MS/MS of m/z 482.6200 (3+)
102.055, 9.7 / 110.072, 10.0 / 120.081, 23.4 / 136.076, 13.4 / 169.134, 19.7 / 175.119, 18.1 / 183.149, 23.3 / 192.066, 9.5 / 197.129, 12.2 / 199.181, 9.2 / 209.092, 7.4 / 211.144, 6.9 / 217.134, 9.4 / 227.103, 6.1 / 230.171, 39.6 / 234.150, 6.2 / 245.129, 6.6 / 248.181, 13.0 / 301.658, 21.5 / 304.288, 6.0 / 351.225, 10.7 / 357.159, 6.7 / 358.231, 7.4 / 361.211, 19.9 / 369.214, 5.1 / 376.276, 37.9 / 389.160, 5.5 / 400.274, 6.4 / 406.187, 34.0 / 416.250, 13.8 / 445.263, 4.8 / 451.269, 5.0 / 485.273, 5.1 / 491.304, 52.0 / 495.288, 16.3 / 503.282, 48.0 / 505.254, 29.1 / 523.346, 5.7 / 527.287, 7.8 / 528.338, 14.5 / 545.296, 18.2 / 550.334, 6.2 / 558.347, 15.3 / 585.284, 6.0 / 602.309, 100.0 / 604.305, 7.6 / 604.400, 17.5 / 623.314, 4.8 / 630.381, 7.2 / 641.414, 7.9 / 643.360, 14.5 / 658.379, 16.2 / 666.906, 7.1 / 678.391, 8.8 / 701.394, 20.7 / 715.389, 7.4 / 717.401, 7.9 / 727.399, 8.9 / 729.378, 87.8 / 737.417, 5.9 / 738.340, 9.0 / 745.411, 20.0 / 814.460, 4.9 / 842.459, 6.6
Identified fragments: y1 at 376.276, y2 at 491.304, y4^2+ at 351.225, b1 at 361.211, b3 at 545.296, b4 at 658.379, b5 at 745.411, b6 at 842.459, b3-18 at 527.287, b5-18 at 727.399, a4 at 630.381, intact tag at 230.171
Possible identities:
* [TMT6plex]-MPSLSPIDK[TMT6plex] (confidence 99%)
Modified residues: a TMT 6/10/11-plex tag on the N-terminus and a TMT 6/10/11-plex tag on K9 | Elemental formula: C59[13C]8H114N12[15N]2O18S | Calculated monoisotopic mass: 1444.8365 Da | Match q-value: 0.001 | Organism: Rattus norvegicus | Neutral mass: 1444.838 Da | Order not shown by the fragments: P2-S3
Further peaks fit a co-eluting peptide: [TMT6plex]-WSPELPVC[Carbamidomethyl]AR, 3+, precursor 481.93. Ions: y1 at 175.119, y3 at 406.187, b2 at 503.282, y4 at 505.254, y5 at 602.309, y6 at 715.389, b4 at 729.378

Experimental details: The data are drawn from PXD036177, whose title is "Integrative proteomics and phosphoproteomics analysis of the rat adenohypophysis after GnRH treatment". Taxon: Rattus norvegicus. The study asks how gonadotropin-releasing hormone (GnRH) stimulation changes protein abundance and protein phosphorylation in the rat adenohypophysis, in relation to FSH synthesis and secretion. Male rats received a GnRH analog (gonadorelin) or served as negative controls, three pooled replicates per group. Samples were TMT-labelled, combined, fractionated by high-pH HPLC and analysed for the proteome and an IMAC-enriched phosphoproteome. Recorded for this sample: material: adenohypophysis; multiplexed conditions: negative control and GnRH (gonadorelin) treated. Digestion of the proteins employed trypsin. For these measurements the instrument was Q Exactive HF and fragmentation was done by HCD.